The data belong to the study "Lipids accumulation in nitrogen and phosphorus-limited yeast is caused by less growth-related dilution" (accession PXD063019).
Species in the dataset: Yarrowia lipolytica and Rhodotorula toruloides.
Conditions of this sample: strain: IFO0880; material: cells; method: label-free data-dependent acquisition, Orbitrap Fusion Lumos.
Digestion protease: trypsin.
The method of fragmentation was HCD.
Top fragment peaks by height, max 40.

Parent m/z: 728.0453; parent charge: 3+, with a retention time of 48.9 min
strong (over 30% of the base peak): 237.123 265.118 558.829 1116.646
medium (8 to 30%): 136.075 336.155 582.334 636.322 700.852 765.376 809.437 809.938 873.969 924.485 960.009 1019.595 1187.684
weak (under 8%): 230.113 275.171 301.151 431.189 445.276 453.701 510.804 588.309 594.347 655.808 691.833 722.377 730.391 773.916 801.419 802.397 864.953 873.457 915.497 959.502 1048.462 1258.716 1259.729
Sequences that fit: {"TYATQASNSAAPPVQLHGLAGK": 0.99}
Formula: C95H152N28O31; Calculated mass: 2181.1178 Da; Mass error: -1.7 ppm; Matched intensity: 77%; Backbone bonds with an ion: 13 of 21; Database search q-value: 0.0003; Taxon: Rhodotorula toruloides; Observed mass: 2181.114 Da; Stretches of unproven order: T1-Y2, N8-S9, P13-L16, G18-L19, A20-K22
Peaks accounted for: Imm-Y (136.08) | int TQ (230.11) | a2 (237.12) | b2 (265.12) | y3 (275.17) | int ATQ (301.15) | b3 (336.16) | y5 (445.28) | y11(2+) (558.83) | y6 (582.33) | y12(2+) (594.35) | precursor-17(3+) (722.38) | y15(2+) (730.39) | y16(2+) (773.92) | y17(2+) (809.44) | y17(2+)+i (809.94) | y18-17(2+) (864.95) | y18(2+) (873.46) | y20(2+) (959.50) | y10 (1019.60) | b11-18 (1048.46) | y11 (1116.65) | y12 (1187.68) | y13 (1258.72) | y13+i (1259.73)